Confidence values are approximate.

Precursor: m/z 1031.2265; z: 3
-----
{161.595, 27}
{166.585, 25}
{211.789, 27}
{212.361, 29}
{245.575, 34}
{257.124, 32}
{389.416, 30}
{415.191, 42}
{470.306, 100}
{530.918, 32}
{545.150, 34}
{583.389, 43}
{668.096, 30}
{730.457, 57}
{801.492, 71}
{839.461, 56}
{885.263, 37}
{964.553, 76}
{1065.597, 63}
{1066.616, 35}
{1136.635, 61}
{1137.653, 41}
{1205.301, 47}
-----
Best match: SAQQPTIIYTLTDEAPLLATYAFLPVVR 0.90
Modified residues: none
Chemical formula: C144H227N33O42
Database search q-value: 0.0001
Protein's organism: Mycolicibacterium smegmatis
Measured neutral mass: 3090.658 Da
Order not fixed by the main ion series: S1-Q4, P5-I8, Y9-L18, P25-R28
Assigned peaks:
m/z 470.306: y4
m/z 583.389: y5
m/z 730.457: y6
m/z 801.492: y7
m/z 964.553: y8
m/z 1065.597: y9
m/z 1136.635: y10
m/z 415.191: b4
m/z 839.461: b8
m/z 257.124: internal QQ

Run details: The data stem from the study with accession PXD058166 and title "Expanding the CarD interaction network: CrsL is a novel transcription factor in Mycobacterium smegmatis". Source species: Mycolicibacterium smegmatis. Recorded for this sample: material: cells; genotype: ApeB-FLAG; treatment: anhydrotetracycline induction; dose: 10 ng/mL anhydrotetracycline; time: stationary phase (24 h); medium: Middlebrook 7H9 with 0.2% glycerol and 0.05% Tween 80; extract: anti-FLAG immunoprecipitation eluate. Enzyme used for proteolysis: trypsin. Instrument and fragmentation method: Orbitrap Fusion Lumos, HCD.